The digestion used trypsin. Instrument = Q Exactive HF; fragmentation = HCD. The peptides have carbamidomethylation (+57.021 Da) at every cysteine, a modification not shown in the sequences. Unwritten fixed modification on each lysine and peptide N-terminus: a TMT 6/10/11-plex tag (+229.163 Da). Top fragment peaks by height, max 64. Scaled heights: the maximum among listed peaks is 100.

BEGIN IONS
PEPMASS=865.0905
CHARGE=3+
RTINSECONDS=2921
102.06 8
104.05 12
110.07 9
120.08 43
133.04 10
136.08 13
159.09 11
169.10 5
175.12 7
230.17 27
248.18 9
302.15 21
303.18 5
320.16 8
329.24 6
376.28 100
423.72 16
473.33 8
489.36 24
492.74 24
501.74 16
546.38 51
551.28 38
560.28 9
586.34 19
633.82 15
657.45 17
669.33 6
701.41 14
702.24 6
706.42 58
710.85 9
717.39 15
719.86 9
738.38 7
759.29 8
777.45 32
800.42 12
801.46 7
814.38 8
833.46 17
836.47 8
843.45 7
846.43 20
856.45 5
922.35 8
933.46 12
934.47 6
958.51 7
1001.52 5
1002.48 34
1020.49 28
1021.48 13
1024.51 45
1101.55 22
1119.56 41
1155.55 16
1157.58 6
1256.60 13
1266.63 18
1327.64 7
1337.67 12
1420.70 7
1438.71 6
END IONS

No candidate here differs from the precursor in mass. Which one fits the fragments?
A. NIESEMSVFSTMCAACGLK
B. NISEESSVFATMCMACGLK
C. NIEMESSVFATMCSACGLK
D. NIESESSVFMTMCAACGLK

The answer is C, NIEMESSVFATMCSACGLK. b and y ions matched in the spectrum: 11 for A, 5 for B, 18 for C and 6 for D.

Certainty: very strong, 99%
Identified fragments: 376.28 (y1), 706.42 (y4), 546.38 (y3), 1024.51 (y7), 120.08 (imm F), 1119.56 (b8), 1002.48 (b7-H2O), 777.45 (y5), 1020.49 (b7), 230.17 (cleaved tag), 489.36 (y2), 1101.55 (b8-H2O), 302.15 (int FAT-H2O), 846.43 (b5), 586.34 (b3), 1266.63 (b9), 1155.55 (y8), 717.39 (b4), 1256.60 (y9), 104.05 (imm M), 1337.67 (b10), 933.46 (b6), 133.04 (imm C(cam)), 102.06 (imm E), 320.16 (int FAT), 1420.70 (b11-H2O), 1327.64 (y10), 1438.71 (b11)